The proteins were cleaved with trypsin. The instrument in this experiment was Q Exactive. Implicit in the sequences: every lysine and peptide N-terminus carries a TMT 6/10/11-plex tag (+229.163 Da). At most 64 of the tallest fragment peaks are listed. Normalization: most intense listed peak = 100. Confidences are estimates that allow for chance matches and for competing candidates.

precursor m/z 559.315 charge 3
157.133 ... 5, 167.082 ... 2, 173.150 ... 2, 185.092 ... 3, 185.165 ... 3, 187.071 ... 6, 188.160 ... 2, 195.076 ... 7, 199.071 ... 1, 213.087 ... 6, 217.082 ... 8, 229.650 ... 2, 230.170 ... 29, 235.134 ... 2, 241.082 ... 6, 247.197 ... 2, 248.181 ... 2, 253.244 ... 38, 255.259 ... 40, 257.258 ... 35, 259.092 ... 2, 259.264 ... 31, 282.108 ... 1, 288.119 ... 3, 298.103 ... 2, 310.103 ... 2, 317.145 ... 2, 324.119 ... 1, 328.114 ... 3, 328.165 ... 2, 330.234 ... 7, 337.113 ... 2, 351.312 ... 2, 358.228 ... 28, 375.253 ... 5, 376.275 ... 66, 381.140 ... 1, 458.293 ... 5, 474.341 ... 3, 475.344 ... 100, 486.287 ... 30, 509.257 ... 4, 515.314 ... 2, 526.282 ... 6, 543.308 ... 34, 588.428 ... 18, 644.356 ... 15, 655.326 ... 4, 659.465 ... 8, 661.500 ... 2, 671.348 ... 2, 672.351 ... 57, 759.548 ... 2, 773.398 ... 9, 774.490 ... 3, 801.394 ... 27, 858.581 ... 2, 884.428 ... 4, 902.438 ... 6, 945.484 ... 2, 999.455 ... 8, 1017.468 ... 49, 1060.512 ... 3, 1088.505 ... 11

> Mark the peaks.
376.275 y1 +K
475.344 y2 +V
588.428 y3 +I
659.465 y4 +A
330.234 y4²⁺
774.490 y5 +D
358.228 b1 +Q
486.287 b2 +Q
543.308 b3 +G
672.351 b4 +E
801.394 b5 +E
902.438 b6 +T
1017.468 b7 +D
1088.505 b8 +A
526.282 b3-NH3
655.326 b4-NH3
884.428 b6-H2O
999.455 b7-H2O
458.293 a2
515.314 a3
644.356 a4
773.398 a5
1060.512 a8
187.071 internal GE
199.071 internal TD-H2O
217.082 internal TD
241.082 internal EE-H2O
259.092 internal EE
288.119 internal TDA
230.170 intact tag

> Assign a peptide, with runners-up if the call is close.
QQGEETDAIVK
Est. probability: 0.99
Alternatives: -